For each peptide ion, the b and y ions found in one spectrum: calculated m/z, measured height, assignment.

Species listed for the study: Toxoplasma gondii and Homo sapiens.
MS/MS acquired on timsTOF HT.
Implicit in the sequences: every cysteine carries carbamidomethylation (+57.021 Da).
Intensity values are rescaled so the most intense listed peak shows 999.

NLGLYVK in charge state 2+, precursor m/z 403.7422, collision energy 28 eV
228.134	331	b2+
246.181	337	y2+
409.245	212	y3+
522.329	291	y4+
579.350	999	y5+
692.434	258	y6+

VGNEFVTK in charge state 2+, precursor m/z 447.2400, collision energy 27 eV
248.160	230	y2+
347.229	236	y3+
494.297	196	y4+
623.340	286	y5+
737.383	584	y6+
794.404	999	y7+

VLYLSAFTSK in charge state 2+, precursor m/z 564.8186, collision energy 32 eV
335.193	428	y3+
482.261	362	y4+
553.298	999	y5+
640.330	362	y6+
916.477	340	y8+

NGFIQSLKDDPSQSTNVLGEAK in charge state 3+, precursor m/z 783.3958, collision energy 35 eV
319.140	851	b3+
347.193	329	y3+
404.214	392	y4+
416.232	244	y8++
432.224	715	b4+
444.751	187	b8++
459.748	153	y9++
517.298	505	y5+
523.777	329	y10++
559.777	488	b10++
560.283	204	b5+
608.304	346	b11++
615.820	431	y12++
616.366	454	y6+
647.315	295	b6+
651.820	346	b12++
715.849	261	b13++
730.409	221	y7+
730.847	272	y14++
759.365	352	b14++
760.399	329	b7+
794.894	494	y15++
831.457	556	y8+
851.436	267	y16++
866.910	221	b16++
888.494	199	b8+
894.952	556	y17++
916.445	210	b17++
918.489	324	y9+
958.982	999	y18++
972.987	176	b18++
1003.521	272	b9+
1015.524	534	y19++
1046.548	131	y10+
1066.019	216	b20++
1089.058	295	y20++
1101.537	238	b21++
1117.569	159	y21++
1118.548	210	b10+
1133.580	255	y11+
1230.632	233	y12+
1302.632	267	b12+
1517.723	335	b14+

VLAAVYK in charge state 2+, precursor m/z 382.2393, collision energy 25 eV
284.197	333	b3+
310.176	402	y2+
355.234	319	b4+
409.245	389	y3+
480.282	389	y4+
551.319	999	y5+
664.403	978	y6+

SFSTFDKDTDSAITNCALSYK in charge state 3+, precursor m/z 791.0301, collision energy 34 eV
235.108	590	b2+
322.140	999	b3+
397.208	522	y3+
478.729	420	y8++
510.292	443	y4+
515.230	477	b9++
570.790	352	y10++
616.259	397	b11++
855.403	545	y7+
956.451	726	y8+
1069.535	636	y9+

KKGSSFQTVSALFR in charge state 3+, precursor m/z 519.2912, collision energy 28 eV
322.187	428	y2+
401.251	402	b4+
435.271	895	y3+
488.283	584	b5+
506.309	480	y4+
593.341	999	y5+
617.843	921	b12++
635.351	506	b6+
692.409	869	y6+
793.457	506	y7+
864.457	376	b8+
921.515	506	y8+

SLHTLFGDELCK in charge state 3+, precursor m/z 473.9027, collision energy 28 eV
307.143	500	y2+
338.182	470	b3+
420.228	242	y3+
434.697	235	y7++
439.230	406	b4+
549.270	250	y4+
552.314	436	b5+
610.292	239	y10++
664.297	212	y5+
699.382	186	b6+
721.319	999	y6+
756.404	123	b7+
868.387	138	y7+
871.431	157	b8+
981.471	168	y8+
1000.473	127	b9+

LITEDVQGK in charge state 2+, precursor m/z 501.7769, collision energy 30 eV
328.223	302	b3+
332.193	532	y3+
431.261	339	y4+
546.288	376	y5+
675.331	247	y6+
776.378	999	y7+
889.463	247	y8+